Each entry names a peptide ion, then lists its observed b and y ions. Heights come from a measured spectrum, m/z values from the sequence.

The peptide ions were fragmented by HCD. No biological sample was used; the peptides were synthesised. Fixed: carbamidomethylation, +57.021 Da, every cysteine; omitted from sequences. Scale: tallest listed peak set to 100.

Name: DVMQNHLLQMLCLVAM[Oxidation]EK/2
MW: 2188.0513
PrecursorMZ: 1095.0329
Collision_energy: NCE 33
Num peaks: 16
147.113 26 y1
215.103 36 b2
276.155 26 y2
346.143 19 b3
423.191 60 y3
494.228 100 y4
540.269 26 b9²⁺
588.245 20 b5
593.296 35 y5
605.789 21 b10²⁺
725.304 93 b6
838.388 88 b7
951.472 72 b8
1079.530 59 b9
1210.571 58 b10
1323.655 35 b11

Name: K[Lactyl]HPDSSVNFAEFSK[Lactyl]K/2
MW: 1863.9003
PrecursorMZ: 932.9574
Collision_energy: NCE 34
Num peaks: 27
147.113 11 y1
338.182 100 b2
347.229 10 y2
434.261 7 y3
435.235 1 b3
542.757 2 b9²⁺
550.262 2 b4
578.275 1 b10²⁺
581.329 7 y4
710.372 6 y5
724.326 2 b6
781.409 7 y6
823.394 1 b7
832.899 3 y14²⁺
928.477 5 y7
937.437 4 b8
1042.520 5 y8
1084.506 3 b9
1141.589 2 y9
1155.543 2 b10
1228.621 2 y10
1284.585 4 b11
1315.653 4 y11
1430.680 3 y12
1431.654 4 b12
1518.686 1 b13
1527.733 31 y13

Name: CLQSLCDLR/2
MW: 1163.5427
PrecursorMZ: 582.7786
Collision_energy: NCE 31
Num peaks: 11
175.119 100 y1
274.122 30 b2
288.203 25 y2
338.676 1 y5²⁺
402.181 6 b3
403.230 9 y3
446.221 5 y7²⁺
563.261 12 y4
676.345 8 y5
763.377 27 y6
891.435 31 y7

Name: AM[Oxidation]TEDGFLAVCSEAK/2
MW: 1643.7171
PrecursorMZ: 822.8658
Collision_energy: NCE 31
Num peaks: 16
147.113 100 y1
218.150 58 y2
219.080 96 b2
320.127 25 b3
347.193 6 y3
434.225 58 y4
512.760 24 y9²⁺
564.197 5 b5
621.218 1 b6
693.324 4 y6
713.830 5 y13²⁺
768.287 4 b7
881.371 2 b8
952.408 2 b9
1024.513 10 y9
1081.535 18 y10

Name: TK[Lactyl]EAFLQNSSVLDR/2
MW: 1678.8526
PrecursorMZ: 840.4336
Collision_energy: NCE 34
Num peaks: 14
175.119 100 y1
290.146 12 y2
302.171 81 b2
403.230 8 y3
431.214 39 b3
502.251 16 b4
676.362 10 y6
790.405 40 y7
918.464 54 y8
1004.505 11 b8
1031.548 59 y9
1178.616 53 y10
1249.654 41 y11
1378.696 56 y12

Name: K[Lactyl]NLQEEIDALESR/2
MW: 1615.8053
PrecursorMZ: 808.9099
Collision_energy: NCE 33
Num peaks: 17
175.119 17 y1
262.151 33 y2
315.166 100 b2
391.194 16 y3
428.250 49 b3
504.278 10 y4
556.309 9 b4
575.315 52 y5
685.352 3 b5
690.342 43 y6
803.426 37 y7
814.394 2 b6
932.468 52 y8
1061.511 78 y9
1189.570 57 y10
1302.654 60 y11
1416.697 20 y12